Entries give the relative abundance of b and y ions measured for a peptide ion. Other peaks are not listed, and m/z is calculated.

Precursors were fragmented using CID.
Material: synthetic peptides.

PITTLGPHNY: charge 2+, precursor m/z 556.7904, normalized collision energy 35
182.081=50 "y1", 211.144=150 "b2", 294.132=50 "y5 2+", 296.124=60 "y2", 312.192=100 "b3", 409.232=40 "b8 2+",
413.239=90 "b4", 433.183=120 "y3", 451.722=20 "y8 2+", 466.253=210 "b9 2+", 508.264=210 "y9 2+", 526.324=290 "b5",
530.236=210 "y4", 583.345=40 "b6", 587.257=649 "y5", 680.398=30 "b7", 700.341=170 "y6", 801.389=210 "y7",
817.457=110 "b8", 902.437=999 "y8", 931.500=50 "b9", 1015.521=50 "y9"

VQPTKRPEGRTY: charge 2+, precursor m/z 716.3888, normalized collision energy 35
228.134=64 "b2", 283.129=21 "y2", 439.230=21 "y3", 496.251=957 "y4", 497.277=191 "b9 2+", 503.775=149 "y8 2+",
554.330=85 "b5", 575.328=446 "b10 2+", 602.825=893 "y10 2+", 625.852=340 "b11 2+", 666.855=85 "y11 2+", 710.431=42 "b6",
722.347=298 "y6", 878.448=64 "y7", 936.526=999 "b8", 993.548=42 "b9", 1006.543=42 "y8", 1107.591=21 "y9",
1204.643=170 "y10"

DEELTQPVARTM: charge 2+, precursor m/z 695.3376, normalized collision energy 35
245.077=50 "b2", 251.106=70 "y2", 374.119=130 "b3", 407.207=230 "y3", 478.244=170 "y4", 487.203=160 "b4",
570.288=200 "b10 2+", 573.303=70 "y10 2+", 577.313=20 "y5", 588.251=200 "b5", 620.812=220 "b11 2+", 637.824=20 "y11 2+",
674.365=999 "y6", 716.310=240 "b6", 802.424=240 "y7", 903.472=220 "y8", 912.431=100 "b8", 983.468=170 "b9",
1016.556=70 "y9", 1139.569=210 "b10", 1145.598=20 "y10", 1240.617=20 "b11"

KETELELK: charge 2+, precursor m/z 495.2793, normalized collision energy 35
147.113=81 "y1", 244.621=16 "b4 2+", 258.145=81 "b2", 260.197=919 "y2", 359.193=16 "b3", 389.239=48 "y3",
422.227=32 "b7 2+", 431.232=32 "y7 2+", 488.235=81 "b4", 502.324=145 "y4", 601.319=64 "b5", 631.366=81 "y5",
730.362=774 "b6", 732.414=693 "y6", 843.446=419 "b7", 861.456=999 "y7"

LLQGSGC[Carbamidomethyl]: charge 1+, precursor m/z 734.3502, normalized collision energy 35
227.175=30 "b2", 236.070=50 "y2", 323.102=60 "y3", 355.234=140 "b3", 380.123=210 "y4", 412.255=110 "b4",
499.287=350 "b5", 508.182=999 "y5", 556.309=250 "b6", 621.266=90 "y6"

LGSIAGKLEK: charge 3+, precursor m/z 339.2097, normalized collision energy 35
147.113=20 "y1", 171.113=60 "b2", 258.145=20 "b3", 287.682=10 "y5 2+", 323.200=50 "y6 2+", 371.229=10 "b4",
379.742=30 "y7 2+", 389.239=10 "y3", 423.258=250 "y8 2+", 435.258=30 "b9 2+", 442.266=110 "b5", 451.769=999 "y9 2+",
574.356=20 "y5", 645.393=40 "y6"

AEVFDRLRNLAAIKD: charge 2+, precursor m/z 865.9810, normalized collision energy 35
517.298=10 "y5", 551.294=10 "b9 2+", 585.359=240 "y10 2+", 607.836=20 "b10 2+", 630.382=20 "y6", 642.873=40 "y11 2+",
678.873=110 "b12 2+", 716.407=10 "y12 2+", 718.352=20 "b6", 735.415=150 "b13 2+", 744.425=110 "y7", 765.941=210 "y13 2+",
799.462=999 "b14 2+", 830.462=30 "y14 2+", 831.436=20 "b7", 900.526=40 "y8", 987.537=40 "b8", 1013.610=20 "y9"

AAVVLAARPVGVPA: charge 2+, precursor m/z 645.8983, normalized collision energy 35
187.108=110 "y2", 286.176=10 "y3", 341.218=10 "b4", 343.198=10 "y4", 454.302=40 "b5", 503.314=30 "b11 2+",
525.340=90 "b6", 539.319=360 "y6", 552.848=200 "b12 2+", 574.861=10 "y12 2+", 596.377=100 "b7", 601.374=70 "b13 2+",
610.380=20 "y13 2+", 695.420=120 "y7", 752.478=390 "b8", 766.457=100 "y8", 837.494=60 "y9", 849.531=10 "b9",
948.599=60 "b10", 950.578=30 "y10", 1005.620=30 "b11", 1104.689=999 "b12"